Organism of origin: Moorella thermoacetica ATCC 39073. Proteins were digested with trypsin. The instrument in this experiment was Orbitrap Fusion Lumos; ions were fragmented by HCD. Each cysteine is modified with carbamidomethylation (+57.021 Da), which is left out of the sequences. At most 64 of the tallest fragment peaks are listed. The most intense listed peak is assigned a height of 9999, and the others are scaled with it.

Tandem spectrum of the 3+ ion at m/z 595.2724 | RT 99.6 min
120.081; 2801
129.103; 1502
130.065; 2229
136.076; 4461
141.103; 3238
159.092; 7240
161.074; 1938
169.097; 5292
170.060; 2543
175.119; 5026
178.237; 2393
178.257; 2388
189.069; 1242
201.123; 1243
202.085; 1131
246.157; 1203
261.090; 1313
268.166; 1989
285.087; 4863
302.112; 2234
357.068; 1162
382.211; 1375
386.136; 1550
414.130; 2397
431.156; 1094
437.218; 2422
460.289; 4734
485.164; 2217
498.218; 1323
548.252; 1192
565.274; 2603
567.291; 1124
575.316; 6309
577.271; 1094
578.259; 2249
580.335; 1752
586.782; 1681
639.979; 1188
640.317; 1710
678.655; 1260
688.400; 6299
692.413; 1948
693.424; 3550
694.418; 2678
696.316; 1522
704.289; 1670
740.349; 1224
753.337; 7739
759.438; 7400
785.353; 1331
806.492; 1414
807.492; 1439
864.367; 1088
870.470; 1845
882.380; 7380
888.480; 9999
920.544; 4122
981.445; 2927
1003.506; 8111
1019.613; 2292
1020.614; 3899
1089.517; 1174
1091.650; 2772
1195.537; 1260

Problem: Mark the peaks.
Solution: 175.119: y1 +R, 437.218: y3 +FD, 565.274: y4 +Q, 696.316: y5 +M, 753.337: y6 +G, 882.380: y7 +E, 981.445: y8 +V, 1195.537: y10 +DV, 189.069: b2 +GM, 704.289: b7, 548.252: y4-NH3, 864.367: y7-H2O, 785.353: b8-H2O, 161.074: a2, 120.081: F immonium

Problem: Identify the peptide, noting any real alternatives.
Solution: GMETAVDVVEGMQFDR
Certainty: high, 99%

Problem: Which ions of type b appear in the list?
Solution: b2 and b7.

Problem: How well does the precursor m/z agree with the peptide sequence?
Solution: A theoretical m/z of 595.2712 puts the error at +2.1 ppm.